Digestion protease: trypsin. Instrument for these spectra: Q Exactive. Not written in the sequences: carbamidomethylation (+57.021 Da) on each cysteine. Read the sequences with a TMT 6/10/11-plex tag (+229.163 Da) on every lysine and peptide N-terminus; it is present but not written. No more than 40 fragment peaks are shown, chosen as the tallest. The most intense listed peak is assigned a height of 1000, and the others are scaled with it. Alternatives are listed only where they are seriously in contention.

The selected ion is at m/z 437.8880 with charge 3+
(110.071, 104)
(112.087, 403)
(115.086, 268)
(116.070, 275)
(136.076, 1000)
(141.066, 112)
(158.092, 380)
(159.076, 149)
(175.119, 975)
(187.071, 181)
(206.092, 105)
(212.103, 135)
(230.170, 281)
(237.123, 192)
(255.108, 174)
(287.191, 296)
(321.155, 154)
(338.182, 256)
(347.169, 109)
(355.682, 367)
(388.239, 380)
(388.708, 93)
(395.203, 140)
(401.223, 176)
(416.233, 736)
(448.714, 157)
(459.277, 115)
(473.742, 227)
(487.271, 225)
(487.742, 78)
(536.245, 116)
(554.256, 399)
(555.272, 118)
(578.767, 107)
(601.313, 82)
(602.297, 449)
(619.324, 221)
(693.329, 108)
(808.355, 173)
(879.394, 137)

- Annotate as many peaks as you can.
  112.09 -> immonium R-NH3 | 136.08 -> immonium Y | 158.09 -> y1-NH3 | 159.08 -> int AD-CO | 175.12 -> y1 | 187.07 -> int AD | 230.17 -> tag ion | 287.19 -> b1 | 321.16 -> y2-NH3 | 338.18 -> y2 | 347.17 -> y5-NH3^2 | 355.68 -> y5^2 | 388.24 -> a2 | 416.23 -> b2 | 448.71 -> y7^2 | 459.28 -> a3 | 487.27 -> b3 | 487.74 -> b7^2 | 536.25 -> y4-H2O | 554.26 -> y4 | 602.30 -> b4 | 693.33 -> y5-NH3 | 808.36 -> y6-NH3 | 879.39 -> y7-NH3

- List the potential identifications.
  GEADRDTYR (0.99)

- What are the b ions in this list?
  b1, b2, b3, b4 and b7.

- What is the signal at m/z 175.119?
  Identity of m/z 175.119: y1 - the last residue (R), charge 1+.

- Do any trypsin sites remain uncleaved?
  1, C-terminal to R5.

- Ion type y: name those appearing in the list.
  y1, y2, y4, y5 and y7.